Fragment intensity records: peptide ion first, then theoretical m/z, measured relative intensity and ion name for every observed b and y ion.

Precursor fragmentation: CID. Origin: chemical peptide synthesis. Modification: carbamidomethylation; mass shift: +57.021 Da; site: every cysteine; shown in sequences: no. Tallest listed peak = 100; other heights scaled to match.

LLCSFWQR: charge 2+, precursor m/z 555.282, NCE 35
175.119 3 y1
227.175 16 b2
303.178 7 y2
387.206 21 b3
442.198 97 y6^2
474.238 4 b4
489.257 25 y3
498.740 13 y7^2
621.307 7 b5
636.325 14 y4
723.357 45 y5
807.386 5 b6
883.388 100 y6
935.444 7 b7
996.472 2 y7

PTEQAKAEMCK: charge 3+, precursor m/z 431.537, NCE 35
147.113 2 y1
199.108 6 b2
307.143 3 y2
319.635 4 y5^2
328.150 3 b3
363.693 4 b7^2
383.683 4 y6^2
419.202 3 y7^2
438.184 8 y3
456.209 5 b4
483.231 6 y8^2
493.734 2 b9^2
527.246 9 b5
547.752 43 y9^2
567.227 9 y4
573.750 2 b10^2
598.276 100 y10^2
638.264 23 y5
655.341 4 b6
766.359 2 y6
837.396 2 y7

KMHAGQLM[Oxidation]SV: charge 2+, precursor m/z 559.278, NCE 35
205.118 10 y2
260.143 8 b2
352.154 10 y3
383.705 5 b7^2
397.202 22 b3
457.223 88 b8^2
465.238 20 y4
468.239 35 b4
495.231 8 y9^2
500.739 100 b9^2
525.260 8 b5
650.318 10 y6
653.319 20 b6
721.355 18 y7
766.403 27 b7
858.414 12 y8
913.438 18 b8
989.454 45 y9

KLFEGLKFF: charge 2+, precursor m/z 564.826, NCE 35
166.086 4 y1
242.186 10 b2
288.163 1 b5^2
313.155 48 y2
389.255 8 b3
408.753 4 b7^2
441.250 21 y3
482.287 90 b8^2
500.779 5 y8^2
518.297 16 b4
554.334 3 y4
575.319 5 b5
611.355 17 y5
688.403 31 b6
740.398 9 y6
816.498 100 b7
887.466 43 y7
963.566 5 b8
1000.550 32 y8

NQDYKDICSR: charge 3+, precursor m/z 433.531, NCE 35
175.119 1 y1
211.594 5 y3^2
262.151 11 y2
268.136 12 y4^2
325.650 6 y5^2
358.136 1 b3
382.664 3 b6^2
389.697 15 y6^2
422.182 100 y3
471.229 2 y7^2
519.221 2 b8^2
521.199 1 b4
528.743 12 y8^2
535.266 14 y4
592.772 3 y9^2
649.294 1 b5
650.293 11 y5
764.321 1 b6

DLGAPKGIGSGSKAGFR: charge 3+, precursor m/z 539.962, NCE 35
175.119 4 y1
229.118 15 b2
286.140 26 b3
289.674 3 y5^2
322.187 3 y2
333.190 3 y6^2
357.177 12 b4
361.701 4 y7^2
379.209 10 y3
405.229 5 b9^2
433.728 5 y9^2
448.745 1 b10^2
450.246 29 y4
454.230 3 b5
477.256 3 b11^2
490.270 7 y10^2
518.780 27 y11^2
520.772 11 b12^2
578.341 7 y5
582.325 8 b6
584.820 3 b13^2
620.338 7 b14^2
631.354 100 y13^2
639.346 4 b7
648.849 3 b15^2
665.373 7 y6
666.873 11 y14^2
695.383 74 y15^2
722.394 14 y7
752.430 4 b8
809.426 4 y8
866.448 10 y9
979.532 1 y10
1036.553 7 y11
1040.537 3 b12

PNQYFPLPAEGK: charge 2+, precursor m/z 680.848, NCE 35
204.134 2 y2
212.103 6 b2
333.177 2 y3
340.162 18 b3
356.205 2 y7^2
404.214 2 y4
501.267 44 y5
503.225 16 b4
511.271 2 y9^2
575.301 5 y10^2
614.351 9 y6
632.322 15 y11^2
650.293 34 b5
711.404 100 y7
747.346 4 b6
858.472 62 y8
860.430 22 b7
957.483 2 b8
1021.535 34 y9
1028.520 2 b9
1149.594 16 y10
1157.563 9 b10
1214.584 3 b11
1263.637 2 y11

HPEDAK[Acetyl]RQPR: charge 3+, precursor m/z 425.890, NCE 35
235.119 4 b2
399.241 16 y6^2
400.230 7 y3
456.754 4 y7^2
479.188 4 b4
521.275 6 y8^2
569.802 100 y9^2

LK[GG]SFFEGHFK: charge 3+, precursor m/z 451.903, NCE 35
147.113 4 y1
216.124 4 y3^2
244.634 20 y4^2
294.181 28 y2
295.668 9 b4^2
309.156 11 y5^2
356.229 14 b2
369.203 4 b5^2
382.690 29 y6^2
431.240 12 y3
443.261 7 b3
488.262 100 y4
499.740 47 y8^2
530.764 35 b8^2
590.330 50 b4
604.298 9 b9^2
617.304 91 y5
620.809 67 y9^2
737.398 31 b5
764.373 23 y6
866.441 7 b6
911.441 1 y7
923.462 3 b7
998.473 4 y8